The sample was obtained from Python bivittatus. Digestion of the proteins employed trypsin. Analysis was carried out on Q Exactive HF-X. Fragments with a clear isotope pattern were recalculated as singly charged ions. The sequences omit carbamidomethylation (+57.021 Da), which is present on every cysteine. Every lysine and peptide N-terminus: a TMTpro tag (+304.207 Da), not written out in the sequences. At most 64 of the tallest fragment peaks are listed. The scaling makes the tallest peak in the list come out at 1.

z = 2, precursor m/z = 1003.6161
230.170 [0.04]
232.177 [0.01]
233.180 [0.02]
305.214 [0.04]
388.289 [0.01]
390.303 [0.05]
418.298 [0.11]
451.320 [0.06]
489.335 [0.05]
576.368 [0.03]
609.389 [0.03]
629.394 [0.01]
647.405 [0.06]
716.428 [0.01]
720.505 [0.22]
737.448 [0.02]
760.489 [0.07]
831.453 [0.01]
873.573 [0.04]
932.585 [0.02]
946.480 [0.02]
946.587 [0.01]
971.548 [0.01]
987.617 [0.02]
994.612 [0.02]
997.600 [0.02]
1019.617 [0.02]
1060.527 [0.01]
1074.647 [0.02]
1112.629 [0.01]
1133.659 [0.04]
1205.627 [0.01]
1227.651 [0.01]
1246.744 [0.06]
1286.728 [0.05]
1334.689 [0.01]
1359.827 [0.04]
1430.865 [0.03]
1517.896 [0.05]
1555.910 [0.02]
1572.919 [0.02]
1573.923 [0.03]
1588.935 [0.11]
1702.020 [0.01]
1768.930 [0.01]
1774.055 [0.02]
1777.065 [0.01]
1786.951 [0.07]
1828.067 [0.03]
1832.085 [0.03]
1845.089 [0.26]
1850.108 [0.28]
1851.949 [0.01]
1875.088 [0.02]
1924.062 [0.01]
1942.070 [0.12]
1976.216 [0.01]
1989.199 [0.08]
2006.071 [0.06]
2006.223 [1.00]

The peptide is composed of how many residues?
Length: 13 residues.

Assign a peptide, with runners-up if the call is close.
IASAILNSPDLRK
Certainty: very high, 99%

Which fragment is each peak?
305.21	cleaved tag
390.30	a1
418.30	b1
451.32	y1
489.34	b2
576.37	b3
629.39	b4-H2O
647.41	b4
720.51	y3
760.49	b5
873.57	b6
932.59	y5
987.62	b7
994.61	precursor-H2O++
1019.62	y6
1074.65	b8
1133.66	y7
1246.74	y8
1286.73	b10
1359.83	y9
1430.87	y10
1517.90	y11
1555.91	b12
1588.94	y12
2006.22	precursor

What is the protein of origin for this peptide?
Aspartate aminotransferase (GOT2, A0A9F2R7H5), residues 320 to 332.